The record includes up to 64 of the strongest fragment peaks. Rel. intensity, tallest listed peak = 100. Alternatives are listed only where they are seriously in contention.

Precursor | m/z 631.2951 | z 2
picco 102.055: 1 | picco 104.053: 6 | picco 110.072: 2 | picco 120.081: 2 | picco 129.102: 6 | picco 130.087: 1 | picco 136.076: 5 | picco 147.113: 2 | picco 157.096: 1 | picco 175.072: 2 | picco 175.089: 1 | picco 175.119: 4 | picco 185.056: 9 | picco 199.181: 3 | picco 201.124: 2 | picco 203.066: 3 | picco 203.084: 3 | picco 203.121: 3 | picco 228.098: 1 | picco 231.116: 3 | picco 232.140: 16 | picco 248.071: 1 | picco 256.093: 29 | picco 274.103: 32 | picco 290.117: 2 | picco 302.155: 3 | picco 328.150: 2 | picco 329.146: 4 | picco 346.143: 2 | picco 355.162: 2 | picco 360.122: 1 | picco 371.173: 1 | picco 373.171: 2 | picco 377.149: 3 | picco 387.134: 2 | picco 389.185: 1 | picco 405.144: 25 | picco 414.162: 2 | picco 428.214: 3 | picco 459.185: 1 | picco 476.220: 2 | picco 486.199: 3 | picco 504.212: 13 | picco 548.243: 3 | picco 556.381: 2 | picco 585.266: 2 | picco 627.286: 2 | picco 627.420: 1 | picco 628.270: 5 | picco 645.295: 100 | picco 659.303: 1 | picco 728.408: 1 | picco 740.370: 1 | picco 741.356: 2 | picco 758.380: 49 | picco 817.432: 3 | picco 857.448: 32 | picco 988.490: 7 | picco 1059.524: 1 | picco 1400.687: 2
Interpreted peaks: 104.053 is immonium M, 175.072 is a2, 175.089 is int. AM-28, 175.119 is y1, 185.056 is b2-18, 203.066 is b2, 203.084 is int. AM, 203.121 is int. MV-28, 231.116 is int. MV, 232.140 is y2, 256.093 is b3-18, 274.103 is b3, 290.117 is int. SAM, 302.155 is int. AMV, 377.149 is a4, 387.134 is b4-18, 389.185 is int. SAMV, 405.144 is b4, 414.162 is int. PSND, 476.220 is a5, 486.199 is b5-18, 504.212 is b5, 548.243 is y5, 627.286 is y6-18, 628.270 is y6-17, 645.295 is y6, 740.370 is y7-18, 741.356 is y7-17, 758.380 is y7, 857.448 is y8, 988.490 is y9, 1059.524 is y10
Sequences that fit:
* DSAMVIPSNDGR 0.99
Elemental formula: C50H84N16O20S
Monoisotopic mass: 1260.5769 Da
Precursor mass error: -1.0 ppm
Matched intensity: 86%
Bond coverage: 8 of 11
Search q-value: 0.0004
From protein: Glycerol-3-phosphate dehydrogenase (Tb11.02.5280, Q384S7)
Observed mass: 1260.576 Da
Residues the ladder does not order: D1-S2, S8-D10

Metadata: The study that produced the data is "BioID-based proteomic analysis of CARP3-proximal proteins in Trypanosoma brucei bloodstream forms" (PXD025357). Taxonomy: Trypanosoma brucei. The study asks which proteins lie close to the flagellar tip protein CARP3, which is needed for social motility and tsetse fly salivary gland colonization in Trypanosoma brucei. Sample details: material: cells; time: bloodstream form. The peptides come from proteins digested with trypsin. Recorded on Q Exactive. Fragments with a clear isotope pattern were recalculated as singly charged ions.